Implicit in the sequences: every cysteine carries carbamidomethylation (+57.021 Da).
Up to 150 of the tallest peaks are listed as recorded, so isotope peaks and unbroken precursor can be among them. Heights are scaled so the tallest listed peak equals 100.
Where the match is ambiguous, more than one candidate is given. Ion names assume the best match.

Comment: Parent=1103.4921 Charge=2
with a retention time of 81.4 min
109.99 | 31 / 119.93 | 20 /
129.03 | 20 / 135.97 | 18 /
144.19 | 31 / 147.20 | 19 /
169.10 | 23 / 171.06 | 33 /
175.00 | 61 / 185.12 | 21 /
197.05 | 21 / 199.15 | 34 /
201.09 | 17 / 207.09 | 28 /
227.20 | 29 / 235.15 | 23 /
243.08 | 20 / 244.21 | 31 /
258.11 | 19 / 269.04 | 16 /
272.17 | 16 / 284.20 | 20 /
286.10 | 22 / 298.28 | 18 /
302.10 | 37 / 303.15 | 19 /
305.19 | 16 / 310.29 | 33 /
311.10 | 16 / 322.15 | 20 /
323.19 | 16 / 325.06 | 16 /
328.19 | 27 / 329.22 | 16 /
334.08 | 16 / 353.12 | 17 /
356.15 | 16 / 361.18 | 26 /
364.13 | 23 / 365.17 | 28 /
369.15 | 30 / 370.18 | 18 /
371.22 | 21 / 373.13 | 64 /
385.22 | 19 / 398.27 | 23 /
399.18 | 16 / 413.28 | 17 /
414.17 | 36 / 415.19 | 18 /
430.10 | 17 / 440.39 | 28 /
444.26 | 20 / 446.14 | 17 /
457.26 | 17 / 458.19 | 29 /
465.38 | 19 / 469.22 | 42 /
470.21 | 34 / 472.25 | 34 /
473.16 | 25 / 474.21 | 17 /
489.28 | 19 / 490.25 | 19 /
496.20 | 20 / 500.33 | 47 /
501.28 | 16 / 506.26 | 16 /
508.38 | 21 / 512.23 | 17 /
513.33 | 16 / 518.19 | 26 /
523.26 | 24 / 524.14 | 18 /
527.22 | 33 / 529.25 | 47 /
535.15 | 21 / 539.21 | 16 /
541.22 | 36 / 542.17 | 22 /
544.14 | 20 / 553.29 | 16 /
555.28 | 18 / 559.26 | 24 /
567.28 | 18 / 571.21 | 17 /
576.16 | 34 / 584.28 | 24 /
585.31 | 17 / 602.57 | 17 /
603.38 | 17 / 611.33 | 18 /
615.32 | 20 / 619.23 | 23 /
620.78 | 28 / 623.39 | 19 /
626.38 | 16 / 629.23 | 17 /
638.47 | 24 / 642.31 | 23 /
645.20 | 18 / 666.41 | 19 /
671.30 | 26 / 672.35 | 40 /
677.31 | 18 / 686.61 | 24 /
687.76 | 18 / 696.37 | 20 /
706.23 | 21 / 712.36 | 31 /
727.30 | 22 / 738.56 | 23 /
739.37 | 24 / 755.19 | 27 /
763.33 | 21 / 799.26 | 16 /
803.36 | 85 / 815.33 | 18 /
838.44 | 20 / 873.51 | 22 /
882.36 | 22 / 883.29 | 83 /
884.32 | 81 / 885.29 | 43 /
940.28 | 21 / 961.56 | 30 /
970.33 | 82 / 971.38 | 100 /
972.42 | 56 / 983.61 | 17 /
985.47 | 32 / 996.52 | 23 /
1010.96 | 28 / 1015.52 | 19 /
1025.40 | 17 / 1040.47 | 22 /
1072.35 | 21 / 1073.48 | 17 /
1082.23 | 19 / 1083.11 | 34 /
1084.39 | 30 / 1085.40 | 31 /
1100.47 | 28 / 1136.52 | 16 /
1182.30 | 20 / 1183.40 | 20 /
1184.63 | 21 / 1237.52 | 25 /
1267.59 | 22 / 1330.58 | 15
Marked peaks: y1 +R at 175.00, y2 +F at 322.15, y3 +F at 469.22, y4 +D at 584.28, y5 +S at 671.30, y7 +PD at 883.29, y8 +S at 970.33, b2 +SF at 235.15, b3 +E at 364.13, b5 +GN at 535.15, b5-NH3 at 518.19, b6-H2O at 645.20, a2 at 207.09, immonium F at 119.93
First choice: SFEGNQDVM(ox)VLSPDSDFFR, 0.99
Formula: C96H140N24O34S; Theoretical neutral mass: 2204.9684 Da; Neutral mass: 2204.970 Da

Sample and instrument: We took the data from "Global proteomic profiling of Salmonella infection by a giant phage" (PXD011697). The sample originates from Salmonella phage SPN3US. Conditions of this sample: material: cells; medium: M9CA medium with glucose. The proteins were cleaved with trypsin. The mass spectrometer used for acquisition was Orbitrap Fusion Lumos. MS2 resolution: low (0.5 m/z tolerance).